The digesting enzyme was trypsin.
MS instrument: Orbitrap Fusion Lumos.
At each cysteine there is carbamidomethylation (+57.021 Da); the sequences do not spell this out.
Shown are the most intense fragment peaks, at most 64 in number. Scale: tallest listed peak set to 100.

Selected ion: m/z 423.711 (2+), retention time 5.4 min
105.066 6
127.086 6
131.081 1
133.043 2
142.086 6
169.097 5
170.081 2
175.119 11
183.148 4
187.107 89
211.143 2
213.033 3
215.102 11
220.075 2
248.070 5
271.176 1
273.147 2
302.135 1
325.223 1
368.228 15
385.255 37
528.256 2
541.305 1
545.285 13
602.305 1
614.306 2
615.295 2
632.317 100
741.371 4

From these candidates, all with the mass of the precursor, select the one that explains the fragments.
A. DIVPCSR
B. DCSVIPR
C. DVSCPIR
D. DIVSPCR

Best fit: C

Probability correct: 0.95
Peak labels: [(133.043, "imm(C(cam))"), (175.119, "y1"), (183.148, "int PI-28"), (187.107, "a2"), (211.143, "int PI"), (215.102, "b2"), (220.075, "int SC-28"), (248.070, "int SC"), (271.176, "y2-17"), (273.147, "y4^2+"), (302.135, "b3"), (368.228, "y3-17"), (385.255, "y3"), (528.256, "y4-17"), (545.285, "y4"), (614.306, "y5-18"), (615.295, "y5-17"), (632.317, "y5")]